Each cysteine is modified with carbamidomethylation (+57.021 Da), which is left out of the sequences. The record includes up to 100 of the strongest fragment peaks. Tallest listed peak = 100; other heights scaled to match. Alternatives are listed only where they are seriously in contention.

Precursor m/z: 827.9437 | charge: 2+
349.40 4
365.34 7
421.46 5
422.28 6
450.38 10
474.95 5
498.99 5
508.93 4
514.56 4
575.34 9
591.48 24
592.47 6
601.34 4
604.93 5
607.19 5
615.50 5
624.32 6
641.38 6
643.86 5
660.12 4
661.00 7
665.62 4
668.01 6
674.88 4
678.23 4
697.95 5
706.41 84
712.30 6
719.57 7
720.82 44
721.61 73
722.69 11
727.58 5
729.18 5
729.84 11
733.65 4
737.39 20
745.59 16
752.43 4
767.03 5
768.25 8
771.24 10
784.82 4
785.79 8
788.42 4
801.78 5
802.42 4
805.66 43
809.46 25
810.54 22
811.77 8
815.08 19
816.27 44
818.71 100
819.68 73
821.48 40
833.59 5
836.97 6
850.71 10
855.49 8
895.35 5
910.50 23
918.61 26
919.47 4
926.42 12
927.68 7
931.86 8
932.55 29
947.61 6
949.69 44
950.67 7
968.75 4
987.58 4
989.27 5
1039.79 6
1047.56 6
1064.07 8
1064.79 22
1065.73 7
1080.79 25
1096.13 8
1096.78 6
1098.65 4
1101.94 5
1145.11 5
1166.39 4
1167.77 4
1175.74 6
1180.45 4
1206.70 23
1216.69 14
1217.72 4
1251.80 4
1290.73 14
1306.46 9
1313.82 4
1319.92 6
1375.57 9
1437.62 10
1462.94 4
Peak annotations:
m/z 818.71: precursor-H2O 2+
m/z 706.41: y6
m/z 949.69: b9
m/z 805.66: y7
m/z 932.55: b9-NH3
m/z 918.61: y8
m/z 591.48: y5
m/z 1064.79: b10
m/z 737.39: b7
m/z 1290.73: b12
m/z 1216.69: y11
m/z 771.24: y14 2+
m/z 1437.62: b13
m/z 850.71: b8
m/z 950.67: b9 isotope
m/z 365.34: y3
m/z 1065.73: b10 isotope
m/z 719.57: b7-H2O
m/z 592.47: y5 isotope
m/z 1047.56: b10-NH3
m/z 422.28: b4-NH3
m/z 624.32: b6
m/z 833.59: b8-NH3
m/z 421.46: b4-H2O
m/z 788.42: y7-NH3
m/z 919.47: y8 isotope
m/z 1217.72: y11 isotope
Best hit: NPNLANLLVDPEFAK (0.99)
Chemical formula: C75H119N19O23 | Calculated monoisotopic mass: 1653.8726 Da | Bond coverage: 9 of 14 | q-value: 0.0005 | Neutral mass: 1653.873 Da | Order not fixed by the main ion series: P2-L4, A5-N6, P11-E12, A14-K15

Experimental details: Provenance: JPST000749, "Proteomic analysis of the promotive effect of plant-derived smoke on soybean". Sample conditions: organism: Glycine max (soybean). Protein cleavage by trypsin. Acquisition instrument: LTQ Orbitrap. Fragment masses are of low resolution, good to about 0.5 m/z.